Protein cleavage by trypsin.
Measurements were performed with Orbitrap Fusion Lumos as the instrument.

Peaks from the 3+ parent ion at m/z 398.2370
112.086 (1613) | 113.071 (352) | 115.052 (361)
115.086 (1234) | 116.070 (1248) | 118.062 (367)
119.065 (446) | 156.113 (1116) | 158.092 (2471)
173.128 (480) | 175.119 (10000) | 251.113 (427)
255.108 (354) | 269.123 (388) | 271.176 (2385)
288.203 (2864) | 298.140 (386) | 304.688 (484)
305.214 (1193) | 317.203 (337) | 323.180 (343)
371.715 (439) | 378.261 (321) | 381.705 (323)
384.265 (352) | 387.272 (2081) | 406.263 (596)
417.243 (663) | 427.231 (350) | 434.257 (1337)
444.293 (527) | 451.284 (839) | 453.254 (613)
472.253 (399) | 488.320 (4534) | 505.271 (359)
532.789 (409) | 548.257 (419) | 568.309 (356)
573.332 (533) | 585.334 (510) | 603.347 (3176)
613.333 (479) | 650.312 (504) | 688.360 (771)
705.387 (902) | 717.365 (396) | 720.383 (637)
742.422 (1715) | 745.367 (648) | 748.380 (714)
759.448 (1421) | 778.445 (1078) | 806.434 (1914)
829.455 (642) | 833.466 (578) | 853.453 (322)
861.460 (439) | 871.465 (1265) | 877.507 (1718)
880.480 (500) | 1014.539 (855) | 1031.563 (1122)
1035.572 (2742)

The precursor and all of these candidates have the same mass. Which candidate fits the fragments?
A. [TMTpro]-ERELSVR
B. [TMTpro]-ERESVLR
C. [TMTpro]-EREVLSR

Option: B; peptide: [TMTpro]-ERESVLR. b and y ions with a match: 4 for A, 8 for B and 4 for C.

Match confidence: very likely, 95%
Assigned peaks:
  175.12 y1
  288.20 y2
  387.27 y3
  603.35 y5
  759.45 y6
  434.26 b1
  806.43 b4
  453.25 b5^2
  158.09 y1-NH3
  271.18 y2-NH3
  585.33 y5-H2O
  742.42 y6-NH3
  371.72 y6-NH3^2
  573.33 b2-NH3
  406.26 a1
  472.25 int(RESV)
  112.09 immonium R-NH3
  305.21 whole tag